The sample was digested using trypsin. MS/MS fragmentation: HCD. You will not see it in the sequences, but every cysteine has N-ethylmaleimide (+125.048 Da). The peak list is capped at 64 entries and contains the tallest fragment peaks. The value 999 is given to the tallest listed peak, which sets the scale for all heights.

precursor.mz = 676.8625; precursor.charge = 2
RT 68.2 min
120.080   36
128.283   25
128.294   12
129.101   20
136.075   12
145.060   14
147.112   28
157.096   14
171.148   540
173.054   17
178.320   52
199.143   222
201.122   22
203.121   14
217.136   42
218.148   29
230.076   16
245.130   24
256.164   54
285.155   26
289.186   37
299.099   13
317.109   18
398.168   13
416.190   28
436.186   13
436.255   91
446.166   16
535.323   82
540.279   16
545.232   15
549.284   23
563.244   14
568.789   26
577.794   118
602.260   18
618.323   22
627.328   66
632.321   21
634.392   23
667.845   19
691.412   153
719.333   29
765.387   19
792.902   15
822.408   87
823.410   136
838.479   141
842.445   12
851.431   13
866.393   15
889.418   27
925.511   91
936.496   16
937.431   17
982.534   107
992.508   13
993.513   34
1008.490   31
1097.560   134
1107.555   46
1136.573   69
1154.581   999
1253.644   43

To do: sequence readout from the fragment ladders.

The precursor is at m/z 676.8625, its charge is 2+, and its neutral mass is 1351.710 Da.

The y ladder begins at 19.018 (water plus a proton) and is read from the C-terminus:
y1 147.112: +128.094 = K
y2 218.148: +71.036 = A
y3 289.186: +71.038 = A
y4 436.255: +147.069 = F
y5 535.323: +99.068 = V
y6 634.392: +99.069 = V
y7 691.412: +57.020 = G
y8 838.479: +147.067 = F
y9 925.511: +87.032 = S
y10 982.534: +57.023 = G
y11 1097.560: +115.026 = a gap consistent with D
y12 1154.581: +57.021 = G
y13 1253.644: +99.063 = V
Interval from the last y ion to the full peptide (MH+): 99.07 = V

b-ion series, N-terminus onward, starting at 1.007 (a proton):
b2 199.143: +198.136 = a gap consistent with V + V
b3 256.164: +57.021 = G
b? 719.333: +463.169 = a gap, left open

What the steps support is VVG(115.026 Da)GSFGVVFAAK; they leave the rest open.

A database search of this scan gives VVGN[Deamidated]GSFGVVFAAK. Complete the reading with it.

The gap of 115.026 is N[Deamidated], calculated 115.027.
The whole peptide comes to 1351.714 Da, against 1351.710 measured.

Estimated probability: 99%
Labelled peaks:
- 147.112: y1
- 218.148: y2
- 289.186: y3
- 436.255: y4
- 535.323: y5
- 634.392: y6
- 691.412: y7
- 838.479: y8
- 925.511: y9
- 982.534: y10
- 1097.560: y11
- 549.284: y11++
- 1154.581: y12
- 577.794: y12++
- 1253.644: y13
- 627.328: y13++
- 199.143: b2
- 256.164: b3
- 719.333: b8
- 129.101: y1-H2O
- 201.122: y2-NH3
- 540.279: y11-H2O++
- 1136.573: y12-H2O
- 568.789: y12-H2O++
- 618.323: y13-H2O++
- 171.148: a2
- 145.060: internal GS
- 157.096: internal VG
- 173.054: internal GN[Deamidated]
- 230.076: internal GN[Deamidated]G
- 317.109: internal GN[Deamidated]GS
- 120.080: Imm-F